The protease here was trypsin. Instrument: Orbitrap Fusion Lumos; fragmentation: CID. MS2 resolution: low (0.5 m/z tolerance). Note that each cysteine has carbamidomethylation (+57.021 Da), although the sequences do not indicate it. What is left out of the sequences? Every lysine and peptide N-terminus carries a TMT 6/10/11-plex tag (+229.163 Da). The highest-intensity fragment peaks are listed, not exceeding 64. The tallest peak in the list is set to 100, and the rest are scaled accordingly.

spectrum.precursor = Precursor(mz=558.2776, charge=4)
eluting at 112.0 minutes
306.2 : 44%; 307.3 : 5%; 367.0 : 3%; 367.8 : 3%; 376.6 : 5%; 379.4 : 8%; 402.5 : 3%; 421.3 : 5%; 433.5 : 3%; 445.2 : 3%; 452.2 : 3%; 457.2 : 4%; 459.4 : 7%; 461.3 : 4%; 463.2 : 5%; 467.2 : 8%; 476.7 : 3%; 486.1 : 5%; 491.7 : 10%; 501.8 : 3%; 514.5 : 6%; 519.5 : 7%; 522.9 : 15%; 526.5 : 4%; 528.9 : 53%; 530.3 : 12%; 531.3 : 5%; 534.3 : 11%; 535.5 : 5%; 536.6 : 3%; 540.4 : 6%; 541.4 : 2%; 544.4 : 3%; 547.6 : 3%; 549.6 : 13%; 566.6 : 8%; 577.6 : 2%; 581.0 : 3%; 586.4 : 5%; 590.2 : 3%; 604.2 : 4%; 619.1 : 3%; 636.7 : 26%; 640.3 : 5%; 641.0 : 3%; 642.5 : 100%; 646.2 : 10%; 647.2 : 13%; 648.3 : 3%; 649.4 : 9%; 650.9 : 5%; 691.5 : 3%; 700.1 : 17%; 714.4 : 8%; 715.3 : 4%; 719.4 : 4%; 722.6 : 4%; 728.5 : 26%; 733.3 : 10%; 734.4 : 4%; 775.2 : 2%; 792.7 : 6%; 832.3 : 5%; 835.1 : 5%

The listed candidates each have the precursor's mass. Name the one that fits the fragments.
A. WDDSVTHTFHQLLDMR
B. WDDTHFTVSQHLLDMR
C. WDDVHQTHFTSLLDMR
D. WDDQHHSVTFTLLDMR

Chosen: A (WDDSVTHTFHQLLDMR). Number of matched b and y ions: 24 for A, 14 for B, 15 for C and 14 for D.

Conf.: 99%
Explained peaks: b14+++ = 642.5 | b11+++ or y13+++ = 528.9 | y2+ = 306.2 | b10++ = 728.5 | y11++ = 700.1 | y5+ = 647.2 | y8++ = 530.3 | y4+ = 534.3 | b3+ = 646.2 | b4+ = 733.3 | y10++ = 649.4 | y11+++ or b6++ = 467.2 | y3+ = 421.3 | b5+ = 832.3 | b4+ isotope = 734.4 | y5+ isotope = 648.3